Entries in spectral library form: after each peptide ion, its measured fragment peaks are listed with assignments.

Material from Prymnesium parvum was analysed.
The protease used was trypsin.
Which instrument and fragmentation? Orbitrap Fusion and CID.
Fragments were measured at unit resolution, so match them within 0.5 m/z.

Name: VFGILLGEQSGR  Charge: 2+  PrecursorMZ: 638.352
219.17 | 67 "a2"
232.15 | 64 "y2"
247.15 | 105 "b2"
288.08 | 66
304.21 | 166 "b3"
319.17 | 142 "y3"
389.26 | 225 "a4"
417.26 | 219 "b4"
431.35 | 84
447.30 | 164 "y4"
460.27 | 192
476.25 | 68
496.37 | 70
530.32 | 449 "b5"
544.40 | 177
548.25 | 101
548.81 | 83
554.52 | 66
559.34 | 117 "y5-NH3"
576.27 | 263 "y5"
588.14 | 69
589.26 | 91
598.35 | 164
615.45 | 324
619.76 | 72
620.20 | 185
628.82 | 202
629.28 | 374 "parent-H2O²⁺"
629.83 | 141
633.35 | 999 "y6"
686.38 | 108
700.50 | 137 "b7"
743.49 | 79
746.42 | 447 "y7"
816.49 | 92
829.52 | 80 "b8"
859.46 | 517 "y8"
966.47 | 66
1029.63 | 262 "y10"
1044.59 | 74 "b10"
How sure: 0.99

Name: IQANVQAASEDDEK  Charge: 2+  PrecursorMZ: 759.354
242.10 | 208 "b2"
430.19 | 226
506.29 | 208 "y4"
526.23 | 448 "b5"
527.29 | 430
544.24 | 199
635.24 | 262 "y5"
654.37 | 284 "b6"
694.97 | 216
696.40 | 866
703.23 | 248 "y13²⁺"
708.63 | 384
714.74 | 218
716.44 | 571
719.91 | 226
722.27 | 231 "y6"
723.40 | 306
725.62 | 314 "b7"
726.58 | 230
727.84 | 191
742.36 | 994
742.87 | 313
743.27 | 610
748.05 | 288
750.81 | 588
751.31 | 999 "parent-NH3²⁺"
751.98 | 203
793.31 | 235 "y7"
794.46 | 686
796.21 | 235 "b8"
865.38 | 583 "b9-H2O"
992.43 | 820 "y9"
993.52 | 890
1092.33 | 297
1206.59 | 348
1276.78 | 360 "y12"
1277.44 | 831
1277.88 | 521
1278.65 | 191
1416.05 | 195
How sure: 0.99